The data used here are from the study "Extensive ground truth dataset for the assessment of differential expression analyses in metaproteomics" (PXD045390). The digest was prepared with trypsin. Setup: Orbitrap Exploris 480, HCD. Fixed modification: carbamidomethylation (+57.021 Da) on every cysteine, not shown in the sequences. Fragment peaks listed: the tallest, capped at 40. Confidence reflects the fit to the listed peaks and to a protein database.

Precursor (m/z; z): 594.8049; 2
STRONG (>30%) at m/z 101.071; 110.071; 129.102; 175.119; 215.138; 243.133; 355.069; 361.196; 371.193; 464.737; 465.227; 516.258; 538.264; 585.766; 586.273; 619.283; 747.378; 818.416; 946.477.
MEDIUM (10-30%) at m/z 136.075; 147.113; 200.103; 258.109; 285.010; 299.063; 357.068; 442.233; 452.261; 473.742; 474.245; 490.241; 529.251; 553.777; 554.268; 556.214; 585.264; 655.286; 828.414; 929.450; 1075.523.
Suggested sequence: IEQAKEEWR
Confidence in the match: 0.99
Modified residues: none | Elemental formula: C52H81N15O17 | Monoisotopic mass: 1187.5935 Da | Mass error: +1.5 ppm | Share of listed intensity explained: 59% | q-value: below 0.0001 | Precursor neutral mass: 1187.595 Da | Stretches of unproven order: none
Fragment assignments: 101.071 = imm. Q, 175.119 = y1, 200.103 = int. QA, 215.138 = a2, 243.133 = b2, 258.109 = int. EQ, 361.196 = y2, 371.193 = b3, 442.233 = b4, 464.737 = y7-H2O++, 465.227 = y7-NH3++, 473.742 = y7++, 474.245 = y7++ 13C, 490.241 = y3, 529.251 = y8-H2O++, 538.264 = y8++, 619.283 = y4, 747.378 = y5, 818.416 = y6, 828.414 = b7, 929.450 = y7-NH3, 946.477 = y7, 1075.523 = y8